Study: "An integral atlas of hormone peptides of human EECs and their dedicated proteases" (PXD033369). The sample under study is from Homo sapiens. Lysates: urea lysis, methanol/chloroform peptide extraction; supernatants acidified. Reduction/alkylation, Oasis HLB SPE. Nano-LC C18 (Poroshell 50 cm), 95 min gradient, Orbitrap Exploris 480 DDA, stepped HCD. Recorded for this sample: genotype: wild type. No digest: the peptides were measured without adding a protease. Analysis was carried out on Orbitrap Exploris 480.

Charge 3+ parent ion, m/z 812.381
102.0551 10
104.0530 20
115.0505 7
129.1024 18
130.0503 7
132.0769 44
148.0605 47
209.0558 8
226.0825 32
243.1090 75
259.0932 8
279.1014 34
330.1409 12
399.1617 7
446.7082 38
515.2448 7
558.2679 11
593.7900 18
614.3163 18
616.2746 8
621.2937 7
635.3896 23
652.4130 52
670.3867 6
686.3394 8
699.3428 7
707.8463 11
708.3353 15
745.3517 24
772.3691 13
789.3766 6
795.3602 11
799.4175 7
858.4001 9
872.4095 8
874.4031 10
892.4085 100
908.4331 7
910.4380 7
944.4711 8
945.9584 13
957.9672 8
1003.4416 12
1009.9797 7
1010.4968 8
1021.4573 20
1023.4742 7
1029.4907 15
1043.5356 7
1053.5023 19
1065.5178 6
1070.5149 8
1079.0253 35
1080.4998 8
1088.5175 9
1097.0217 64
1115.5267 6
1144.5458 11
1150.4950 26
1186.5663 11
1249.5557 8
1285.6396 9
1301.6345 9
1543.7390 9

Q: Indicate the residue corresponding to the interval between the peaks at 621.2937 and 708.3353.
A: The spacing of 87.0416 matches serine (S), whose residue mass is 87.0320.

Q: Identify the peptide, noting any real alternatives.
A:
#1 NQSSQAELKEAVEEPSSKDVME (99%)

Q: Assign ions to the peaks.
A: y8 (892.4085), b2 (243.1090), y20(2+) (1097.0217), y1 (148.0605), y8(2+) (446.7082), b20(2+) (1079.0253), y2 (279.1014), b2-17 (226.0825), y10 (1150.4950), y9 (1021.4573), imm M (104.0530), y19(2+) (1053.5023), internal PSSKDV (614.3163), b11(2+) (593.7900), b19(2+) (1029.4907), y6 (708.3353), b14(2+) (772.3691), y17(2+) (945.9584), y9-18 (1003.4416), b3 (330.1409), y7 (795.3602), b11 (1186.5663), b13(2+) (707.8463), b21(2+) (1144.5458), b10(2+) (558.2679), imm E (102.0551), y8-18 (874.4031), b12 (1285.6396), y20-17(2+) (1088.5175), b14 (1543.7390), b8 (858.4001), b6 (616.2746), y11 (1249.5557), internal EE (259.0932), b20-17(2+) (1070.5149), y1-18 (130.0503), y16(2+) (910.4380), b13-17(2+) (699.3428), y18(2+) (1009.9797), b4-18 (399.1617), y5 (621.2937), internal PSSKD (515.2448), y14(2+) (789.3766), b10 (1115.5267)

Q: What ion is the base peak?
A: m/z: 892.4085 | Ion: y8 | Description: the last 8 residues (PSSKDVME), charge 1+

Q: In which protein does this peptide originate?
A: Chromogranin-A (CHGA, P10645), residues 110 to 131.

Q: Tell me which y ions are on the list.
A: y1, y2, y5, y6, y7, y8, y9, y10, y11, y14, y16, y17, y18, y19 and y20.